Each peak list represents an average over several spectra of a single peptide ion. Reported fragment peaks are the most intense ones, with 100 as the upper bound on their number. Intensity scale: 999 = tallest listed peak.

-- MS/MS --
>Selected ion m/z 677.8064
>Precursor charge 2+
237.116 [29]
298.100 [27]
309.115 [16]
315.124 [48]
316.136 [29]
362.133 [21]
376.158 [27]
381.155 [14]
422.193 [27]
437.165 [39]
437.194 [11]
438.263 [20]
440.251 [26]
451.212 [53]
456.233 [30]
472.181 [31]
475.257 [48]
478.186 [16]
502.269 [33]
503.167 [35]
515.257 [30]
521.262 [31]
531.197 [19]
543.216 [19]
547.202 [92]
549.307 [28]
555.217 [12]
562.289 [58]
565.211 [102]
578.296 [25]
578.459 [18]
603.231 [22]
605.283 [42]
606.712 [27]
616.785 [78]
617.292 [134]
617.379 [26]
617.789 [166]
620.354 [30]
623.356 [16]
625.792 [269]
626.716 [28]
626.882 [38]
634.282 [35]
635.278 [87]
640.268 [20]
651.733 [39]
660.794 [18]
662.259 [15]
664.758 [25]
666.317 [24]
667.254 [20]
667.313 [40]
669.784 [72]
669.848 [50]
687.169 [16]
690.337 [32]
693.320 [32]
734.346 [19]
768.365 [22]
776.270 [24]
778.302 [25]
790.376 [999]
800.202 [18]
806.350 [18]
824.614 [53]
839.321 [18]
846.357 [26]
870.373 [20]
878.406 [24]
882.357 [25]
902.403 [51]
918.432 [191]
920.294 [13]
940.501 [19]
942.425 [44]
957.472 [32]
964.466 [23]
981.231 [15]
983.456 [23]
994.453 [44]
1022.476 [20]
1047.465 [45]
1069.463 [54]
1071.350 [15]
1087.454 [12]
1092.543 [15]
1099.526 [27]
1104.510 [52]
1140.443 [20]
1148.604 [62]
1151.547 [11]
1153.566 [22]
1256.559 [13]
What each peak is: y4 at 475.257 | y5 at 562.289 | y6 at 693.320 | y7 at 790.376 | y8 at 918.432 | y9 at 1047.465 | y10 at 1104.510 | y11^2 at 634.282 | b4 at 437.165 | b5 at 565.211 | b6 at 662.259 | y8-NH3^2 at 451.212 | y10-NH3 at 1087.454 | y11-NH3^2 at 625.792 | b5-H2O at 547.202 | b7-NH3 at 776.270 | int. GEQ at 315.124 | int. YGEQ at 478.186
Proposed sequence: SYGEQPMSTAQR (confident)
PTMs: none
Elemental formula: C55H87N17O21S
Calculated monoisotopic mass: 1353.5983 Da
Explained intensity: 47%
Cleavages seen: 8 of 11

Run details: Organism: Zea mays. Fragmentation method: CID.